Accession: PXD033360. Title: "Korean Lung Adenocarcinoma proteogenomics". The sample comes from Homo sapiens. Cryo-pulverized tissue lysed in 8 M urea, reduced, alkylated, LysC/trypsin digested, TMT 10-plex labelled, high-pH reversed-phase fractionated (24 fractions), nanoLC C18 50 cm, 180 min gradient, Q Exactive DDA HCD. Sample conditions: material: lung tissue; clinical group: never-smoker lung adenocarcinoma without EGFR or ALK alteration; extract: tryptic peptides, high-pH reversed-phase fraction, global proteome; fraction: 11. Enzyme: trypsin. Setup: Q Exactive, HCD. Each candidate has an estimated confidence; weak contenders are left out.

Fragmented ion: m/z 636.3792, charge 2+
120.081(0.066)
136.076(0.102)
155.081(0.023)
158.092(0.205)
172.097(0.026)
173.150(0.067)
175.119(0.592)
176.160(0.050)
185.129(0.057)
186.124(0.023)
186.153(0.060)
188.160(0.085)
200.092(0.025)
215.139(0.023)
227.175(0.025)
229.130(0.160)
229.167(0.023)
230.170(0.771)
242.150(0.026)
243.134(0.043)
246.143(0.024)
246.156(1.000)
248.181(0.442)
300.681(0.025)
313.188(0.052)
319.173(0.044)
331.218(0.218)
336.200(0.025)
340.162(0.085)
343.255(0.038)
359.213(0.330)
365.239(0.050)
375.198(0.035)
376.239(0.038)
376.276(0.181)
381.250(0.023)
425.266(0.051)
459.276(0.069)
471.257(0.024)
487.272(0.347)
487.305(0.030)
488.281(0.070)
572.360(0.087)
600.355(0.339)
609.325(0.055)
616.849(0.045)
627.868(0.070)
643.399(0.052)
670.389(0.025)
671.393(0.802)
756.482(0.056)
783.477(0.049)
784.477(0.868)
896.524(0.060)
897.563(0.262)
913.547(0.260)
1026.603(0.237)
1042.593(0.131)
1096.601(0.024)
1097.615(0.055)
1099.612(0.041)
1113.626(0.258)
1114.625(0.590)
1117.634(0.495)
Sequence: [+229.1629]-EQLALLEAR (prob. 99%)
Intensity explained: 68% | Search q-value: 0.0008 | Source protein: Coiled-coil and C2 domain-containing protein 1B (CC2D1B, Q5T0F9) | Residues: 535-543 | Taxon: Homo sapiens | Neutral mass: 1270.744 Da | Order taken from the database: none
Peak labels:
158.092 → y1-NH3
175.119 → y1
185.129 → LA internal
215.139 → LE-CO internal
227.175 → LL internal
229.130 → y2-NH3
230.170 → cleaved tag
242.150 → QL internal
243.134 → LE internal
246.156 → y2
313.188 → QLA internal
331.218 → a1
359.213 → b1
375.198 → y3
459.276 → a2
471.257 → y4-NH3
487.272 → b2
488.281 → y4
572.360 → a3
600.355 → b3
627.868 → prec-NH3²⁺
643.399 → a4
671.393 → b4
756.482 → a5
784.477 → b5
896.524 → y8-NH3
897.563 → b6
913.547 → y8
1026.603 → b7